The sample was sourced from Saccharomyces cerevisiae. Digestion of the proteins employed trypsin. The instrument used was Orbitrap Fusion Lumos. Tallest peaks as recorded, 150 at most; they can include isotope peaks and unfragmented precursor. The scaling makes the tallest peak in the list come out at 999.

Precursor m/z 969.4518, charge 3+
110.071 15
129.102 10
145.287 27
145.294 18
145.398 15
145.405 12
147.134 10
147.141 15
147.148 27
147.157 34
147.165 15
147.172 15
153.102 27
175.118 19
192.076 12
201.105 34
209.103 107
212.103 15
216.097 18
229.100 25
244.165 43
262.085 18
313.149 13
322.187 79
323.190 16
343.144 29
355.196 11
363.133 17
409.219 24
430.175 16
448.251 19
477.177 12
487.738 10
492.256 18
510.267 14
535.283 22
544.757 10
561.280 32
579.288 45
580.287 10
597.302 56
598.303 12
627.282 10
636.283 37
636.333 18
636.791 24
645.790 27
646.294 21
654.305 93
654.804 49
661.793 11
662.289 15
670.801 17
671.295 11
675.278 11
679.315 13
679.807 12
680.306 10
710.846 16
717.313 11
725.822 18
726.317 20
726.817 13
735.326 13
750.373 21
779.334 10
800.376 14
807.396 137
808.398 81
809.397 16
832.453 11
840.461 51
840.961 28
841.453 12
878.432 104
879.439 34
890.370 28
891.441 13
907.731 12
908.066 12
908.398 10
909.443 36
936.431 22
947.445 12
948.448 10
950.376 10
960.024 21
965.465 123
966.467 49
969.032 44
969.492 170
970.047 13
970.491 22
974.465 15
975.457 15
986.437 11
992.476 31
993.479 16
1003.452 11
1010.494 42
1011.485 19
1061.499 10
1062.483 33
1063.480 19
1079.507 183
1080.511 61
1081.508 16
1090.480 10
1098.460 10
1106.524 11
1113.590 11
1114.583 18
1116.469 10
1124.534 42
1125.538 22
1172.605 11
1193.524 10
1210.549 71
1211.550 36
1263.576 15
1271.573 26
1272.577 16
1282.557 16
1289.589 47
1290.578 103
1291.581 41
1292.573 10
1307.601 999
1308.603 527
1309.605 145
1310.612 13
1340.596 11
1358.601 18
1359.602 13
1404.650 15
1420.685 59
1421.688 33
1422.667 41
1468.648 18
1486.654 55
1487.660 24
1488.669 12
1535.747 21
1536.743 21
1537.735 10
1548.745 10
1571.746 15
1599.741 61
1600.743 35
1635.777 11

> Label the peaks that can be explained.
ion	m/z
y1 +R	175.12
y4 +SSV	448.25
y5 +S	535.28
y6 +T	636.33
y7 +N	750.37
y8 +G	807.40
y9 +A	878.43
y10 +S	965.47
y11 +N	1079.51
y12 +M	1210.55
y13 +P	1307.60
y13 2+	654.31
y14 +I	1420.69
y14 2+	710.85
y15 +Q	1548.75
y16 +S	1635.78
b2 +AH	209.10
b3 +I	322.19
b4 +S	409.22
b5 +T	510.27
b6 +S	597.30
b9 +PNT	909.44
b10 +T	1010.49
b11 +N	1124.53
b12 +M(+15.99)	1271.57
b12 2+	636.28
b13 +S	1358.60
b13 2+	679.81
b14 +Q	1486.65
b15 +I	1599.74
b15 2+	800.38
y10-H2O	947.45
y11-H2O	1061.50
y11-NH3	1062.48
y12-NH3	1193.52
y13-H2O	1289.59
y13-NH3	1290.58
y13-NH3 2+	645.79
b5-H2O	492.26
b6-H2O	579.29
b10-H2O	992.48
b11-H2O	1106.52
b12-H2O 2+	627.28
b13-H2O	1340.60
b13-H2O 2+	670.80
b14-CH4SO	1422.67
b14-H2O	1468.65
b14-NH3 2+	735.33
b15-CH4SO	1535.75
a15	1571.75
internal PM-CO	201.11
internal PN	212.10
internal NT	216.10
internal PM	229.10
internal NM(+15.99)	262.09
internal PNT	313.15
internal PMN	343.14
internal TNM(+15.99)	363.13
internal PMNS	430.18
internal NM(+15.99)SQ	477.18
internal PNTTNM(+15.99)	675.28
imm H	110.07
b3 iso1	323.19
b6-H2O iso1	580.29
b6 iso1	598.30
b12 2+ iso1	636.79
y13-NH3 2+ iso1	646.29
y13 2+ iso1	654.80
b13 2+ iso1	680.31
y8 iso1	808.40
y8 iso2	809.40
y9 iso1	879.44
y10-H2O iso1	948.45
y10 iso1	966.47
b10-H2O iso1	993.48
y11-NH3 iso1	1063.48
y11 iso1	1080.51
y11 iso2	1081.51
b11 iso1	1125.54
y12 iso1	1211.55
b12 iso1	1272.58
y13-NH3 iso1	1291.58
y13-NH3 iso2	1292.57
y13 iso1	1308.60
y13 iso2	1309.61
y13 iso3	1310.61
b13 iso1	1359.60
y14 iso1	1421.69
b14 iso1	1487.66
b14 iso2	1488.67
b15-CH4SO iso1	1536.74
b15-CH4SO iso2	1537.74
b15 iso1	1600.74

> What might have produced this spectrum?
AHISTSPNTTNM(+15.99)SQIPMNSAGNTSSSVR
Match probability: 0.99

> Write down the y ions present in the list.
y1, y4, y5, y6, y7, y8, y9, y10, y11, y12, y13, y14, y15 and y16.